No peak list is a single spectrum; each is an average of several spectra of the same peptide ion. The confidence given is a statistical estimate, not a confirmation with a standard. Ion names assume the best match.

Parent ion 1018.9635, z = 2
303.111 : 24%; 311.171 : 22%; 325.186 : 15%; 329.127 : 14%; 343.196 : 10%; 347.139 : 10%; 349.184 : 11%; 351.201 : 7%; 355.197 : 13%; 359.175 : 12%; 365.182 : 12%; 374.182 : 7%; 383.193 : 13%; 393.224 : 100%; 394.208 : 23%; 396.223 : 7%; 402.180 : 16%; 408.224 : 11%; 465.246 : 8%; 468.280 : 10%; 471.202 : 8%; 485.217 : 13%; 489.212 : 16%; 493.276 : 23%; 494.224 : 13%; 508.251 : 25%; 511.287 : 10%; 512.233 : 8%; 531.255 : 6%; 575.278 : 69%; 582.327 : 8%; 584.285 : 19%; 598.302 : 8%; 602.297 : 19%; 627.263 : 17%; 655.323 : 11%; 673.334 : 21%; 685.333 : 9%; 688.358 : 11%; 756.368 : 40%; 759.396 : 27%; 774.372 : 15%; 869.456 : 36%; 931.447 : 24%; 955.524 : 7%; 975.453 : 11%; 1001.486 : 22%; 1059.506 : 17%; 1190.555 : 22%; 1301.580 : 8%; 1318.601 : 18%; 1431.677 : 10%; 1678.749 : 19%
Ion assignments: y3 +SSR 349.18 | y5 +PE 575.28 | y6 +L 688.36 | y7 +A 759.40 | y9 +GD 931.45 | y10 +Q 1059.51 | y11 +M 1190.56 | y12 +Q 1318.60 | y13 +L 1431.68 | y15 +SC[Carbamidomethyl] 1678.75 | b3 +MQV 359.18 | y12-NH3 1301.58 | int(VSC[Carbamidomethyl]-H2O) 329.13 | int(VSC[Carbamidomethyl]) 347.14 | int(C[Carbamidomethyl]LQ) 402.18 | int(SC[Carbamidomethyl]LQ) 489.21
Assignment: MQVSC[Carbamidomethyl]LQMQGDALPESSR (confidence 99%)
Modifications: carbamidomethylation on C5 | Explained intensity: 32% | Organism: Escherichia coli | Stretches of unproven order: M1-V3, S4-C5, G10-D11, P14-E15, S16-R18

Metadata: Species: Escherichia coli. Fragmentation was done with HCD.